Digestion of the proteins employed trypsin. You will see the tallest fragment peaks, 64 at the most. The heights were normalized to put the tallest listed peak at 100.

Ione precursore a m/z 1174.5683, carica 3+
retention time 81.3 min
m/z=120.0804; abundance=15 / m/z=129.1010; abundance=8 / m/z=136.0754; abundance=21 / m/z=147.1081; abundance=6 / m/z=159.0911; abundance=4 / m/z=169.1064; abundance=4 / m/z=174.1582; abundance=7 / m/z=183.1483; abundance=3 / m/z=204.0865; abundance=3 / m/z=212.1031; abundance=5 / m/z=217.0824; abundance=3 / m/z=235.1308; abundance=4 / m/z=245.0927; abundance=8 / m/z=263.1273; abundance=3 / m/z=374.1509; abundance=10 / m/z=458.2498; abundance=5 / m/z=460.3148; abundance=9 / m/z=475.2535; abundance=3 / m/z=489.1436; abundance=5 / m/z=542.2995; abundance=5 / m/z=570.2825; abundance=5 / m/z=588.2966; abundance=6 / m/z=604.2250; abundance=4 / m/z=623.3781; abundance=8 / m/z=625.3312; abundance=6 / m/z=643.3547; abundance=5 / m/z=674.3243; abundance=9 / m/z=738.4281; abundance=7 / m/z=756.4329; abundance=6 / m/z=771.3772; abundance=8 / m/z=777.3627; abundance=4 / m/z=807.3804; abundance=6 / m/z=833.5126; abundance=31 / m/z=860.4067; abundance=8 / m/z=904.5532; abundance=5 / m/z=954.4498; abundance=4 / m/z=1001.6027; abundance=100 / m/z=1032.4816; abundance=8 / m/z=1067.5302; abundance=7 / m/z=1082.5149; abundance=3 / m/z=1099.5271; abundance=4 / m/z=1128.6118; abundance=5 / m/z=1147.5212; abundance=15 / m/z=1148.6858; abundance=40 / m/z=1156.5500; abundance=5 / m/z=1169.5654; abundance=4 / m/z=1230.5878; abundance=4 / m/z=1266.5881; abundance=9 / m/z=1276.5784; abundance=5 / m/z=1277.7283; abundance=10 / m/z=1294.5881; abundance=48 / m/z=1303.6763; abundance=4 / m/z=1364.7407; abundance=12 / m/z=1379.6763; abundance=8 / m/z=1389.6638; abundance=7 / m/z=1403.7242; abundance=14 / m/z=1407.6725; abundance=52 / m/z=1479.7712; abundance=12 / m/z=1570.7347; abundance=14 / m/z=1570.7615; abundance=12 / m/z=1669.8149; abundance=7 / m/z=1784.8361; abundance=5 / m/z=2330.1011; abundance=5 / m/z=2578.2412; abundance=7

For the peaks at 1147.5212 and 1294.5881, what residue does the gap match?
With a residue mass of 147.0684, phenylalanine (F) matches the gap of 147.0669.

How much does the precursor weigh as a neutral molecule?
3520.683 Da, obtained as 3 × (m/z − 1.00728).

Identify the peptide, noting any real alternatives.
NPEPHVWTADFLYVDEEDSEFPAPLYTIVK
Confidence in the match: confident

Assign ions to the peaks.
120.0804 imm(F); 129.1010 y1-H2O; 136.0754 imm(Y); 159.0911 imm(W); 212.1031 b2; 217.0824 internal SE; 460.3148 y4; 475.2535 internal PLYT; 489.1436 internal DEED; 542.2995 internal PAPLY; 623.3781 y5; 674.3243 b6; 777.3627 b13-NH3^2+; 833.5126 y7; 860.4067 b7; 904.5532 y8; 1001.6027 y9; 1032.4816 b9; 1147.5212 b10; 1148.6858 y10; 1266.5881 a11; 1276.5784 b11-H2O; 1277.7283 y11; 1294.5881 b11; 1364.7407 y12; 1379.6763 a12; 1389.6638 b12-H2O; 1407.6725 b12; 1479.7712 y13; 1570.7347 b13; 1669.8149 b14; 1784.8361 b15